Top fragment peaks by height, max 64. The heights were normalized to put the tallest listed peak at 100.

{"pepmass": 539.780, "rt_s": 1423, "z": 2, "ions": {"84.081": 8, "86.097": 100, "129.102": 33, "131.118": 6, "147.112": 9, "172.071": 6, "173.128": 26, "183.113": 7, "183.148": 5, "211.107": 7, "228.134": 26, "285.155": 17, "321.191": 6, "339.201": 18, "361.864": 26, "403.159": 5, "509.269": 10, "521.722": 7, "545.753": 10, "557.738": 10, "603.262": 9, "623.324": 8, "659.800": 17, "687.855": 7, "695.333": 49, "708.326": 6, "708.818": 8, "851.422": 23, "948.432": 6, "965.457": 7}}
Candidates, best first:
1. LNGVGESFQK: very high
Molecular formula: C47H75N13O16; Calculated monoisotopic mass: 1077.5455 Da; Explained intensity: 63%; Backbone bonds with an ion: 6 of 9; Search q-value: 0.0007
Fragment annotation: 86.097 imm(L/I) | 695.333 y6 | 129.102 y1-H2O | 228.134 b2 | 851.422 y8 | 285.155 b3 | 509.269 y4 | 147.112 y1 | 84.081 imm(K-NH3) | 965.457 y9 | 211.107 b2-NH3 | 948.432 y9-NH3 | 172.071 internal NG

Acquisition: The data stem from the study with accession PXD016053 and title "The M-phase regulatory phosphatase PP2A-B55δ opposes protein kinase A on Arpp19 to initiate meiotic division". The material is from Xenopus laevis. Digestion enzyme: trypsin. Acquired on Q Exactive Plus.